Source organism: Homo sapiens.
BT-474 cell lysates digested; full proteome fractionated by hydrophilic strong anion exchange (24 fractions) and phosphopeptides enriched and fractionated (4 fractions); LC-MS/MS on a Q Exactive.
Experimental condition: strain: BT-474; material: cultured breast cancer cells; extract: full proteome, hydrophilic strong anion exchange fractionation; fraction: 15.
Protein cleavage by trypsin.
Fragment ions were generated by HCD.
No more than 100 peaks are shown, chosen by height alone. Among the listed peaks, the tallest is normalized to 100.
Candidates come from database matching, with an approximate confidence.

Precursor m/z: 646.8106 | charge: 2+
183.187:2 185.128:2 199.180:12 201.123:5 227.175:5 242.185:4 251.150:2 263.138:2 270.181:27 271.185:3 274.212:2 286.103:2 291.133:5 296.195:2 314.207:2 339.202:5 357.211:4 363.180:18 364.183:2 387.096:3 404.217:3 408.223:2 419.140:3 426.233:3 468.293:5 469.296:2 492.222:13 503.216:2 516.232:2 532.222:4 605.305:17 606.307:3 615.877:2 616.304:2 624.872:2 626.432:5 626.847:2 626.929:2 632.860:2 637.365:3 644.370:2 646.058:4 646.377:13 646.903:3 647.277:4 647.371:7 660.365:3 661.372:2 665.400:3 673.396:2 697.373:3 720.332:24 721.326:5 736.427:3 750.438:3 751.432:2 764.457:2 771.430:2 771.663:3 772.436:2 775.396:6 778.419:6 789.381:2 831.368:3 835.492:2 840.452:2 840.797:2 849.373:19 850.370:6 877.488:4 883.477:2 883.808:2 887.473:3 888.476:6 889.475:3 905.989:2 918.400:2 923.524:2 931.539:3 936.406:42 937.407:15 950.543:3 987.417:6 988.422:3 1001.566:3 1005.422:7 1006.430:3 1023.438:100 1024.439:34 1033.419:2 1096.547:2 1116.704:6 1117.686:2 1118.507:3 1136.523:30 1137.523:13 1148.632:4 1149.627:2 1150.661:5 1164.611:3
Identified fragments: y3 +GMR = 363.180, y4 +E = 492.222, y5 +I = 605.305, y6 +D = 720.332, y7 +E = 849.373, y8 +S = 936.406, y9 +S = 1023.438, y10 +L = 1136.523, b2 +[+43.0058]-LL = 270.181, b3 +S = 357.211, b10 = 1118.507, y7-H2O = 831.368, y8-H2O = 918.400, y9-H2O = 1005.422, y9-H2O^2 = 503.216, b3-H2O = 339.202, b4-H2O = 426.233, a2 = 242.185, internal-LS = 201.123, internal-SSED = 419.140, b2 iso1 = 271.185, y3 iso1 = 364.183, y5 iso1 = 606.307, y7 iso1 = 850.370, y8 iso1 = 937.407, y9-H2O iso1 = 1006.430, y9 iso1 = 1024.439, y10 iso1 = 1137.523
Shortlist: {"[+43.0058]-LLSSEDIEGMR": 0.99}
Molecular formula: C52H89N15O21S | Precursor error: -0.9 ppm | Bond coverage: 9 of 10 | Neutral mass: 1291.607 Da